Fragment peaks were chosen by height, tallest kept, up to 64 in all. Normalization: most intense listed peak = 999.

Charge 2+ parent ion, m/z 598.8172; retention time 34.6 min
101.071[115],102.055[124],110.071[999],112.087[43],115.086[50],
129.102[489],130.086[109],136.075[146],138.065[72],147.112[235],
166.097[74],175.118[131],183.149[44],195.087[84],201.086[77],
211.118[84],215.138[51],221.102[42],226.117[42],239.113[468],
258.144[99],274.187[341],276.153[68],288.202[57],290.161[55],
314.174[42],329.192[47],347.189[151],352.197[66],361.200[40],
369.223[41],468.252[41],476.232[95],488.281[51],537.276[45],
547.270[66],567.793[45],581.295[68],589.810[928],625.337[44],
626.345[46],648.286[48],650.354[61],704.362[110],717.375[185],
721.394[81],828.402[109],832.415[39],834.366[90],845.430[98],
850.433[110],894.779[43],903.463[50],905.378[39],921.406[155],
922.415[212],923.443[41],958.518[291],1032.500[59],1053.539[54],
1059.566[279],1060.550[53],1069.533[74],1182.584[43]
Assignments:
147.112 y_1 +K
276.153 y_2 +E
347.189 y_3 +A
476.232 y_4 +E
547.270 y_5 +A
717.375 y_7 +GL
845.430 y_8 +Q
958.518 y_9 +L
1059.566 y_10 +T
239.113 b_2 +HT
352.197 b_3 +L
537.276 b_5 +QG
650.354 b_6 +L
721.394 b_7 +A
361.200 b_7^2
850.433 b_8 +E
129.102 y_1-H2O
130.086 y_1-NH3
258.144 y_2-H2O
828.402 y_8-NH3
221.102 b_2-H2O
704.362 b_7-NH3
832.415 b_8-H2O
903.463 b_9-H2O
1032.500 b_10-H2O
211.118 a_2
589.810 precursor-H2O^2
201.086 internal AE
215.138 internal TL
101.071 imm. Q
102.055 imm. E
110.071 imm. H
Potential peptides:
- HTLQGLAEAEK (confident)
Chemical formula: C51H85N15O18
Calculated mass: 1195.6197 Da
Matched intensity: 71%
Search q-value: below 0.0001

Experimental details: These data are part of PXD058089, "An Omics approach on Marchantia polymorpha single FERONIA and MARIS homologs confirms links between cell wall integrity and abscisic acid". Origin (species): Marchantia polymorpha. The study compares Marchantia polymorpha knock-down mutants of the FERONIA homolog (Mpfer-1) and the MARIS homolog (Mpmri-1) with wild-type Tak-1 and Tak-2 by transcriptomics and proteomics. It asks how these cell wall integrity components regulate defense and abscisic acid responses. The sample: run type: fraction series; material: thallus with rhizoids; pooled conditions: Tak-1, Tak-2, Mpfer-1, Mpmri-1; extract: strong cation exchange fractionation; fraction: SCX fraction 8. Proteins were proteolysed with trypsin. Recorded with HCD fragmentation (instrument: Q Exactive Plus).